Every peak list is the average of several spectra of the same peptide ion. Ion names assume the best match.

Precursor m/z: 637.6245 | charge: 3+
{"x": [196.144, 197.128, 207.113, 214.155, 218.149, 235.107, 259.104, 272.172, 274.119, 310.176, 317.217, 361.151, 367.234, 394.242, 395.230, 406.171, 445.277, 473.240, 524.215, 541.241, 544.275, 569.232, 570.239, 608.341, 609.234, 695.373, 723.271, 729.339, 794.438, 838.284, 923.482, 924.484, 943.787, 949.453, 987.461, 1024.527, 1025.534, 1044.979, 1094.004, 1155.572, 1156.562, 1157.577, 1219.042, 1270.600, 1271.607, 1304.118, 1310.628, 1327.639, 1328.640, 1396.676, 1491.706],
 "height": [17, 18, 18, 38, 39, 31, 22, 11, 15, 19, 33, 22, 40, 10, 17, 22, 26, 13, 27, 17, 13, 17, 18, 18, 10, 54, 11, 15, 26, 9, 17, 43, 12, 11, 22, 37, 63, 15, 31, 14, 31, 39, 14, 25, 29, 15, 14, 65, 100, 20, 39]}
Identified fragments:
- 218.15: y2+ +AK
- 317.22: y3+ +V
- 445.28: y4+ +Q
- 608.34: y5+ +Y
- 695.37: y6+ +S
- 794.44: y7+ +V
- 923.48: y8+ +E
- 1024.53: y9+ +T
- 235.11: b2+ +FS
- 406.17: b4+ +GN
- 569.23: b5+ +Y
- 274.12: b3-H2O+
- 609.23: b6-NH3+
- 723.27: b7-NH3+
- 207.11: a2+
- 541.24: a5+
- 259.10: SGN internal
Peptide call: FSGNYGNM(ox)TEVSYQVAK
Reliability: 0.99
PTMs: oxidation on M8
Molecular formula: C83H123N21O29S
Calculated mass: 1909.8516 Da
Matched intensity: 32%
Protein: Protein YdgH (ydgH, P76177)
Protein positions: 267-283
Order not shown by the fragments: F1-S2, G3-N4, G6-M8, A16-K17

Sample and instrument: The specimen is from Escherichia coli. Fragmentation type: HCD.